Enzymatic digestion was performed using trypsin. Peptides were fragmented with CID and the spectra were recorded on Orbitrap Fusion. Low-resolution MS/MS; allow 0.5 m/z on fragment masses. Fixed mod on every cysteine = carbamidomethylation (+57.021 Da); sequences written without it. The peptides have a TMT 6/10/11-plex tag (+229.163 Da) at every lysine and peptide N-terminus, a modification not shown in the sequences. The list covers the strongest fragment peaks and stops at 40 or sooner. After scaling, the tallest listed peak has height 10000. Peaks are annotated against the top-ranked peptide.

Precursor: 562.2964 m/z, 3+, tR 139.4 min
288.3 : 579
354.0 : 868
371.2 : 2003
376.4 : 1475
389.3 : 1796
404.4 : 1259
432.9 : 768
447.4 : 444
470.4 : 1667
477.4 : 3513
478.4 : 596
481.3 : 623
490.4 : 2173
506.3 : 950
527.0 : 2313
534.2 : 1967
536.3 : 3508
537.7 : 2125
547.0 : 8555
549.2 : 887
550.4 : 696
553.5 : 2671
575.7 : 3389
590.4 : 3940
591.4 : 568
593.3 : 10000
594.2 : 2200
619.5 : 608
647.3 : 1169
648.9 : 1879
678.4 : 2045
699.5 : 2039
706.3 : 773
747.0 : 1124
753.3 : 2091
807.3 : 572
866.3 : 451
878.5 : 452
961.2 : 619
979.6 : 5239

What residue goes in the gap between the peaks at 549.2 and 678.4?
The gap is 129.2, which matches glutamate (E), residue mass 129.0.

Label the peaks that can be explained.
* 593.3 = y5
* 547.0 = b8^2
* 979.6 = b7
* 536.3 = y4
* 575.7 = b9^2
* 594.2 = y5 M+1
* 490.4 = b7^2
* 678.4 = b4
* 699.5 = b11^2
* 648.9 = b10^2
* 389.3 = y3
* 404.4 = b5^2
* 747.0 = b12-H2O^2
* 549.2 = b3
* 354.0 = y6^2
* 432.9 = b6^2
* 481.3 = b7-H2O^2
* 288.3 = y2
* 878.5 = y8

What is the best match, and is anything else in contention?
1. FTAEEGDLGFTLR [99%]

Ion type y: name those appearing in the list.
y2, y3, y4, y5, y6 and y8.